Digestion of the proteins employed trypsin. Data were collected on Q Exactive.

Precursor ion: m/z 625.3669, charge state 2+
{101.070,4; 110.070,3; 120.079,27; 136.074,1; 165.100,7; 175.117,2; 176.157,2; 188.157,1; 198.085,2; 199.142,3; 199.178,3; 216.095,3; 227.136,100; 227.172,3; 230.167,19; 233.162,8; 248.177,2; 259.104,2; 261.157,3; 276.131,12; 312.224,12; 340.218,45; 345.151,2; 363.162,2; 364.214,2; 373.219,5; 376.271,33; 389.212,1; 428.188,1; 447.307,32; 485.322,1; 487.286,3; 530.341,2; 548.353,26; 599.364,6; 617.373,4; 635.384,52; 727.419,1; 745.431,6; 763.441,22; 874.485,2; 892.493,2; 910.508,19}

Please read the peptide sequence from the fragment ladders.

Precursor: m/z 625.3669; charge: 2+; neutral mass: 1248.719 Da.

The y ladder begins at 19.018 (water plus a proton) and is read from the C-terminus:
y1 376.271: +357.253 = K(+229.16)
y2 447.307: +71.036 = A
y3 548.353: +101.046 = T
y4 635.384: +87.031 = S
y5 763.441: +128.057 = Q
y6 910.508: +147.067 = F
From the final y ion to the full peptide (MH+): 339.22 = a stretch of undetermined residues

b series, N-terminal end first, starting from the mass of a proton (1.007):
b 227.136: +226.129 = a stretch of undetermined residues
b 340.218: +113.082 = L/I
b 487.286: +147.068 = F

Reading, N- to C-terminus: [226.129]LFQSTAK[TMT6plex] (unresolved stretches are given as masses). L stands for leucine or isoleucine, which have the same mass.

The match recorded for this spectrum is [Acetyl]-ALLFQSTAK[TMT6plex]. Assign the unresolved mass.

- [Acetyl]-AL: calculated 226.132, observed 226.129
Whole peptide: calculated 1248.728 Da, measured 1248.719.

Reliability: 99%
Fragment assignments: 101.070 is imm Q, 120.079 is imm F, 198.085 is int QS-H2O, 199.142 is a2, 199.178 is int LL-CO, 216.095 is int QS, 227.136 is b2, 227.172 is int LL, 230.167 is tag ion, 233.162 is int LF-CO, 261.157 is int LF, 276.131 is int FQ, 312.224 is a3, 340.218 is b3, 345.151 is int FQS-H2O, 363.162 is int FQS, 373.219 is y5-H2O 2+, 376.271 is y1, 389.212 is int LFQ, 447.307 is y2, 487.286 is b4, 530.341 is y3-H2O, 548.353 is y3, 617.373 is y4-H2O, 635.384 is y4, 745.431 is y5-H2O, 763.441 is y5, 892.493 is y6-H2O, 910.508 is y6